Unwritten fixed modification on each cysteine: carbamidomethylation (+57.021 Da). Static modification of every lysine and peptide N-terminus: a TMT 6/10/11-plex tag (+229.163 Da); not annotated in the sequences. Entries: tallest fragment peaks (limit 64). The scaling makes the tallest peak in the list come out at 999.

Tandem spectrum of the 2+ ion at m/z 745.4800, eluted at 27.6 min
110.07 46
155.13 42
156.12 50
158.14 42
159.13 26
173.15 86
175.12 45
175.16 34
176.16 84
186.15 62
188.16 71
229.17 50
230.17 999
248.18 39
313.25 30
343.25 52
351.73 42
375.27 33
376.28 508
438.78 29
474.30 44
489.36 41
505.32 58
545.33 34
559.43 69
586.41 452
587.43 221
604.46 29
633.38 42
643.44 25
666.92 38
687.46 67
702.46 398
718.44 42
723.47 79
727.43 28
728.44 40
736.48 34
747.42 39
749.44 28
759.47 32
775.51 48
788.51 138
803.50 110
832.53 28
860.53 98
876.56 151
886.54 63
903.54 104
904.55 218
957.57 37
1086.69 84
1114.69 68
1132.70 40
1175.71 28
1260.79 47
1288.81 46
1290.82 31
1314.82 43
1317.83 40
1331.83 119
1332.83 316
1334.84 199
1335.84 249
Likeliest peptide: KDTTPIK [probable]
Modified residues: only the fixed ones
Mass error: -2.0 ppm
Matched intensity: 58%
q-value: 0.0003
Protein match: Titin (Ttn, A2ASS6)
Measured neutral mass: 1488.945 Da
Order not shown by the fragments: none
Assignments: 376.28 is y1, 489.36 is y2, 586.41 is y3, 687.46 is y4, 788.51 is y5, 903.54 is y6, 587.43 is b1, 702.46 is b2, 803.50 is b3, 904.55 is b4, 1114.69 is b6, 886.54 is b4-H2O, 559.43 is a1, 775.51 is a3, 876.56 is a4, 1086.69 is a6, 736.48 is parent-H2O^2+, 230.17 is whole tag

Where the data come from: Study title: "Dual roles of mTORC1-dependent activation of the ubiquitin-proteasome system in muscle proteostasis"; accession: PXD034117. The biological material was derived from Mus musculus. Proteomics of mouse muscle with chronic mTORC1 stimulation through muscle-specific Tsc1 deletion, with or without PKB/Akt stimulation, compared with controls. The study tests how mTORC1 drives ubiquitin-proteasome system stimulation and muscle atrophy. Sample conditions: material: skeletal muscle. Digestion was done with trypsin. Data acquired on Q Exactive HF.